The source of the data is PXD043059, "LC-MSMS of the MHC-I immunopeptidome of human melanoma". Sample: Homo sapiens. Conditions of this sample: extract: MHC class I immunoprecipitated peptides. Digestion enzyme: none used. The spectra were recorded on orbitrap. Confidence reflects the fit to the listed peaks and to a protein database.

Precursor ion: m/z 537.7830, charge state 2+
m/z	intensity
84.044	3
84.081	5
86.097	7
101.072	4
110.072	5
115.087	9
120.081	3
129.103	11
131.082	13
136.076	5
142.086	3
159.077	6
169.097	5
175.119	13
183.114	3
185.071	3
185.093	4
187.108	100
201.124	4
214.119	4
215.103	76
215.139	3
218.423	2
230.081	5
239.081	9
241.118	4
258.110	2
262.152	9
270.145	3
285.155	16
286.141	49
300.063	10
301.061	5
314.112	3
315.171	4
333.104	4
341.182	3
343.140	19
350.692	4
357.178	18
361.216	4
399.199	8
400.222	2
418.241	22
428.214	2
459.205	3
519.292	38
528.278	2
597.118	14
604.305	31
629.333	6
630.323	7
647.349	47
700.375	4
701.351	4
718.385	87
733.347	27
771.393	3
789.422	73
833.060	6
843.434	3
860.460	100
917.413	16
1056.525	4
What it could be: {"DVAAAQTGVSR": "confident"}
Modified residues: none
Formula: C43H75N15O17
Mass error: +4.6 ppm
Explained intensity: 72%
Bond coverage: 9 of 10
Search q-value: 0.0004
Protein: Dol-P-Man:Man(7)GlcNAc(2)-PP-Dol alpha-1,6-mannosyltransferase (ALG12, Q9BV10)
Protein positions: 394-404
Protein's organism: Homo sapiens
Observed mass: 1073.551 Da
What each peak is:
- 84.044: imm(Q-NH3)
- 101.072: imm(Q)
- 131.082: int(TG-CO)
- 159.077: int(TG)
- 175.119: y1
- 187.108: a2
- 214.119: int(AAA)
- 215.103: b2
- 262.152: y2
- 286.141: b3
- 315.171: y6-H2O²⁺
- 350.692: y7-H2O²⁺
- 357.178: b4
- 361.216: y3
- 400.222: a5
- 418.241: y4
- 428.214: b5
- 519.292: y5
- 629.333: y6-H2O
- 630.323: y6-NH3
- 647.349: y6
- 700.375: y7-H2O
- 718.385: y7
- 789.422: y8
- 843.434: y9-NH3
- 860.460: y9